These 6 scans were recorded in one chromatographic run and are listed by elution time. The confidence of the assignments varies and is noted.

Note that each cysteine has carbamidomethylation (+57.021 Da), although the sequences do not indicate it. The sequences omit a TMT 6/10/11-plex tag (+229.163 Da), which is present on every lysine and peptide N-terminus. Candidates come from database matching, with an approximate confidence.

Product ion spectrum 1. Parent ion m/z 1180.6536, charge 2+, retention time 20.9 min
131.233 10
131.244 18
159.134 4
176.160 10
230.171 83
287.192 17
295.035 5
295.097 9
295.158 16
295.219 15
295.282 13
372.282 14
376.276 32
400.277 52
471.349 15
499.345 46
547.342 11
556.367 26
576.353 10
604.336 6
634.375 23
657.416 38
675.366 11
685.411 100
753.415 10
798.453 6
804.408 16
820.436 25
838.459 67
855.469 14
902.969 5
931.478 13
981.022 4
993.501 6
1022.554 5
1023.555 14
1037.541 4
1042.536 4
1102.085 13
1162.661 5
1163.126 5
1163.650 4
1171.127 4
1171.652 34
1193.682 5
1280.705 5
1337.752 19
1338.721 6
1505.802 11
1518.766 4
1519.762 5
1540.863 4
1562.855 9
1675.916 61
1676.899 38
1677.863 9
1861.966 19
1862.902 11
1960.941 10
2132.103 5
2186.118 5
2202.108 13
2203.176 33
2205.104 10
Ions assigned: none made
Match: no peptide assigned
Measured neutral mass: 2359.293 Da

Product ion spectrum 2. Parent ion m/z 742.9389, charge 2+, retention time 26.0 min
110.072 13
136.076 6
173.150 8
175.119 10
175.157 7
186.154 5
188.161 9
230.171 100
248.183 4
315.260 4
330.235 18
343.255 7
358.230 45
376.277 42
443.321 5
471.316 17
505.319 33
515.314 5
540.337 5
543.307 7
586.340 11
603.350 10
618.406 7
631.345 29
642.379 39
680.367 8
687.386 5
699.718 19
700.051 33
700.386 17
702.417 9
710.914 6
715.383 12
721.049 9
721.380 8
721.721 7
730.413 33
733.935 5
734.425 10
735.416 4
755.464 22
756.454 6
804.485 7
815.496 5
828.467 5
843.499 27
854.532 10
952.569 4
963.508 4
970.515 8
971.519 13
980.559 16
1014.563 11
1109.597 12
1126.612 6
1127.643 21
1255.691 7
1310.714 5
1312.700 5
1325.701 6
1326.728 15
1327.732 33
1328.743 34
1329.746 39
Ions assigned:
376.277	y1
505.319	y2
642.379	y3
755.464	y4
854.532	y5
1014.563	y6
1127.643	y7
358.230	b1
471.316	b2
631.345	b3
730.413	b4
843.499	b5
980.559	b6
1109.597	b7
330.235	a1
443.321	a2
603.350	a3
702.417	a4
733.935	precursor-H2O(2+)
734.425	precursor-NH3(2+)
110.072	immonium H
230.171	intact tag
Match: QLCVLHEK, firm, 99%
Modifications: only the fixed ones
Precursor error: +3.1 ppm
Cleavages seen: 7 of 7
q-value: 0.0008
Taxon: Homo sapiens
Measured neutral mass: 1483.863 Da
Order not fixed by the main ion series: none

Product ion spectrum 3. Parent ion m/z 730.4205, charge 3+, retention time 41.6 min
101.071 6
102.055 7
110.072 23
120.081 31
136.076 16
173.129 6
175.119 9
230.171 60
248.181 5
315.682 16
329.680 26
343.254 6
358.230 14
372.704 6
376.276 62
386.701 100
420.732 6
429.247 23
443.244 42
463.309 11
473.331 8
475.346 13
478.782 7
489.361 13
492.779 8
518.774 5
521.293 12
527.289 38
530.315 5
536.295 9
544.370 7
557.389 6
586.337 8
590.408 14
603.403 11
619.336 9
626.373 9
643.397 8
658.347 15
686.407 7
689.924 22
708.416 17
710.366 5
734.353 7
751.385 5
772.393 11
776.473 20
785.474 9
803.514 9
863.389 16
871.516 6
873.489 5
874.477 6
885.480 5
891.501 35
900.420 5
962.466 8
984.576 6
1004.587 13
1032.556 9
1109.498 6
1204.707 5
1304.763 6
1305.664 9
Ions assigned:
376.276	y1
489.361	y2
590.408	y3
776.473	y5
891.501	y6
1004.587	y7
1204.707	y9
358.230	b1
521.293	b2
658.347	b3
329.680	b3(2+)
772.393	b4
386.701	b4(2+)
885.480	b5
443.244	b5(2+)
492.779	b6(2+)
536.295	b7(2+)
873.489	y6-H2O
874.477	y6-NH3
527.289	b7-H2O(2+)
101.071	immonium Q
102.055	immonium E
110.072	immonium H
136.076	immonium Y
230.171	intact tag
Match: QYHNLVSIIN[+0.9840]GETLK isolated at M+1, good, 90%
Modifications: deamidation on N10
Cleavages seen: 13 of 14
Taxon: Homo sapiens
Measured neutral mass: 2188.240 Da (M+1 peak)
Order not fixed by the main ion series: G11-E12

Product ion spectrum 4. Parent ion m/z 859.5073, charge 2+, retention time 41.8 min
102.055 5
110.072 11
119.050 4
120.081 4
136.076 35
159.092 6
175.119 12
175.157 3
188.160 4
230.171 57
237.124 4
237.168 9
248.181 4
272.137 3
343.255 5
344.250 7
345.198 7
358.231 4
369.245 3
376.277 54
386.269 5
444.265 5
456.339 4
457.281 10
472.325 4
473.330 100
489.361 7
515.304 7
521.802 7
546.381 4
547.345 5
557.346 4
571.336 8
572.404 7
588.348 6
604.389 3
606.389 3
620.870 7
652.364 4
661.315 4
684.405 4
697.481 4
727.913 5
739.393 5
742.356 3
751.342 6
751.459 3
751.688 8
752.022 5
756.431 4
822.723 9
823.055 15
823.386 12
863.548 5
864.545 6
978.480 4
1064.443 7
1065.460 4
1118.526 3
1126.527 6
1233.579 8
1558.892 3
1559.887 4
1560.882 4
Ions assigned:
376.277	y1
604.389	y3
751.459	y4
864.545	y5
345.198	b1
444.265	b2
515.304	b3
652.364	b4
739.393	b5
102.055	immonium E
110.072	immonium H
120.081	immonium F
230.171	intact tag
Match: DVAHSIIFEVK isolated at M+2, good, 90%
Modifications: only the fixed ones
Cleavages seen: 9 of 10
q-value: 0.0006
Taxon: Homo sapiens
Measured neutral mass: 1717.000 Da (M+2 peak)
Order not fixed by the main ion series: E9-V10

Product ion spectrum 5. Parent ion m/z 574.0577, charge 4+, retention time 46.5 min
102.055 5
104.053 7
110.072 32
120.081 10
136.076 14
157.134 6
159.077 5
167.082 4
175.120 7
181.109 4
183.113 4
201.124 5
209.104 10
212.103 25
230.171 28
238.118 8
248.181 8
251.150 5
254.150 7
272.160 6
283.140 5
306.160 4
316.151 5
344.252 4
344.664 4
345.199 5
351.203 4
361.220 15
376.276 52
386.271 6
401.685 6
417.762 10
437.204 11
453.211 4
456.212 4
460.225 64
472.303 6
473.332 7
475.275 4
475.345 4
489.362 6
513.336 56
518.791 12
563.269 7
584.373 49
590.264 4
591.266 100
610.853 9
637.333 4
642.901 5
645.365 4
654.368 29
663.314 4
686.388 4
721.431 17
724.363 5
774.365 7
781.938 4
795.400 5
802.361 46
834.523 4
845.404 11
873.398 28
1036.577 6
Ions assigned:
376.276	y1
513.336	y2
584.373	y3
721.431	y4
361.220	y4(2+)
834.523	y5
417.762	y5(2+)
475.275	y6(2+)
1036.577	y7
518.791	y7(2+)
610.853	y9(2+)
654.368	y10(2+)
345.199	b1
460.225	b2
591.266	b3
802.361	b5
873.398	b6
645.365	y10-H2O(2+)
563.269	a3
774.365	a5
845.404	a6
159.077	internal SA
181.109	internal HA-CO
183.113	internal LS-H2O
201.124	internal LS
209.104	internal HA
212.103	internal PN
251.150	internal LH
254.150	internal ALS-H2O
272.160	internal ALS
283.140	internal PNA
316.151	internal LSD
453.211	internal SDLH
104.053	immonium M
110.072	immonium H
230.171	intact tag
Match: DDMPNALSALSDLHAHK, firm, 99%
Modifications: only the fixed ones
Precursor error: +3.4 ppm
Cleavages seen: 14 of 16
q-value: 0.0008
Taxon: Homo sapiens
Measured neutral mass: 2292.202 Da
Order not fixed by the main ion series: P4-N5, A9-L10

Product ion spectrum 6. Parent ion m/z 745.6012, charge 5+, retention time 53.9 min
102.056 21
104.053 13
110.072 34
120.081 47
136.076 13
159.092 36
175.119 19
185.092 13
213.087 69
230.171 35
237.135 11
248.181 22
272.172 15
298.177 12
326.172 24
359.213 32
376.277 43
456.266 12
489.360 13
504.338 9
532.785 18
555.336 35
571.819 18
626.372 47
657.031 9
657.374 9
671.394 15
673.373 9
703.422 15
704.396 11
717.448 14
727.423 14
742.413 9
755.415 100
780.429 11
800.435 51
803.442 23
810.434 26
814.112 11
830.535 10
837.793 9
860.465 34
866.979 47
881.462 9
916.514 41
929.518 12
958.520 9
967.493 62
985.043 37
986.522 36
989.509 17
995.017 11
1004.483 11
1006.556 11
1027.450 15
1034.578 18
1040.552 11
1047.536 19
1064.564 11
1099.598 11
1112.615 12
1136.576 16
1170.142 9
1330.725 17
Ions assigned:
175.119	y1
1064.564	y9
532.785	y9(2+)
810.434	y14(2+)
866.979	y15(2+)
916.514	y16(2+)
985.043	y17(2+)
657.031	y17(3+)
1034.578	y18(2+)
1112.615	y20(2+)
1170.142	y21(2+)
780.429	y21(3+)
814.112	y22(3+)
837.793	y23(3+)
881.462	y24(3+)
359.213	b1
456.266	b2
555.336	b3
626.372	b4
755.415	b5
967.493	b7
1047.536	y9-NH3
727.423	a5
185.092	internal PD-CO
213.087	internal PD
237.135	internal VH
326.172	internal PDI
102.056	immonium E
104.053	immonium M
110.072	immonium H
230.171	intact tag
Match: EPVAEPDIMATN[+0.9840]GVVHVITNVLQPPANRPQER isolated at M+2, fair, 70% or EPVAEPDIMATNGVVHVITNVLQPPANRPQER isolated at M+3, speculative, 20%
Either deamidation, or the instrument picked a heavier isotope.
Taxon: Homo sapiens
Measured neutral mass: 3722.970 Da (M+2 peak)

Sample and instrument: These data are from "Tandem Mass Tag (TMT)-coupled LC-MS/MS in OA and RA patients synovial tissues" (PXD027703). The analysed material came from Homo sapiens. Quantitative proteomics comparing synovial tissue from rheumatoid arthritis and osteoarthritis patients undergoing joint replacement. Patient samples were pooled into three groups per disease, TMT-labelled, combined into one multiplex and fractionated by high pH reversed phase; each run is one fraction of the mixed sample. Experimental condition: run type: fraction series; material: synovial tissue; mixed groups: rheumatoid arthritis pools and osteoarthritis pools; extract: high pH reversed-phase peptide fraction. Peptides were generated by digestion with trypsin. Instrument = Q Exactive; fragmentation = HCD.